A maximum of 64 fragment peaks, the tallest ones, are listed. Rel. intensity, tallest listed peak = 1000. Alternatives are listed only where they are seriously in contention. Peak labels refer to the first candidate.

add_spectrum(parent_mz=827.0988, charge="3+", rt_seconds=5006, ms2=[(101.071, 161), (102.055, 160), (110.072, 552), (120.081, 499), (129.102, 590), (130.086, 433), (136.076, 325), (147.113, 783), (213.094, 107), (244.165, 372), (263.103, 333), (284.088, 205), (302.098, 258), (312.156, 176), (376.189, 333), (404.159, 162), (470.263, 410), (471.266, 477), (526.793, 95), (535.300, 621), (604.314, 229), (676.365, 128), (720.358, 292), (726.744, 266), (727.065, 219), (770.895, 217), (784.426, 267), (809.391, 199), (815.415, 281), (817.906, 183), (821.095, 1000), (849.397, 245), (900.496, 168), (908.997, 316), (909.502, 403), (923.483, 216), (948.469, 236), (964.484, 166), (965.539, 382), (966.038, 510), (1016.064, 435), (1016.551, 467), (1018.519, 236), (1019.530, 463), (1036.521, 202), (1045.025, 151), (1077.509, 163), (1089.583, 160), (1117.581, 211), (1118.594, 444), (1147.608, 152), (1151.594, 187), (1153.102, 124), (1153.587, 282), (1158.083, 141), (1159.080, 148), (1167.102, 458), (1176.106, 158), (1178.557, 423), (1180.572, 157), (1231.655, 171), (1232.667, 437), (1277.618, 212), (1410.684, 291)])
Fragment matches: 147.113 = y_1 +K; 471.266 = y_8^2+; 535.300 = y_9^2+ +Q; 908.997 = y_15^2+; 965.539 = y_16^2+ +L; 1016.064 = y_17^2+ +T; 1089.583 = y_18^2+ +F; 302.098 = b_3 +EGD; 1019.530 = b_9; 1410.684 = b_12 +LYD; 1045.025 = b_18^2+; 1167.102 = b_20^2+ +PF; 129.102 = y_1-H2O; 130.086 = y_1-NH3; 526.793 = y_9-NH3^2+; 900.496 = y_15-NH3^2+; 284.088 = b_3-H2O; 964.484 = b_16-NH3^2+; 1036.521 = b_18-NH3^2+; 1158.083 = b_20-H2O^2+; 102.055 = a_1; 821.095 = p-H2O^3+; 263.103 = int DF; 101.071 = Imm-Q; 110.072 = Imm-H; 120.081 = Imm-F; 136.076 = Imm-Y; 909.502 = y_15^2+ isotope; 966.038 = y_16^2+ isotope
Top candidate: EGDFTLSLRLYDQHIRGSPFK 0.90
Mods: none; Formula: C112H171N31O33; Precursor error: +3.6 ppm; Intensity explained: 56%; Bond coverage: 9 of 20; Observed mass: 2478.275 Da

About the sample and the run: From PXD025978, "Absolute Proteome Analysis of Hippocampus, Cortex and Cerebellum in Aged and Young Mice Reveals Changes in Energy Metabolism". The specimen is from Mus musculus. Sample details: strain: C57BL/10J; extract: SDS lysate, MED FASP LysC and trypsin digest. The protein sample was treated with trypsin for digestion. The mass spectrometer used was Q Exactive HF, with HCD as the fragmentation method.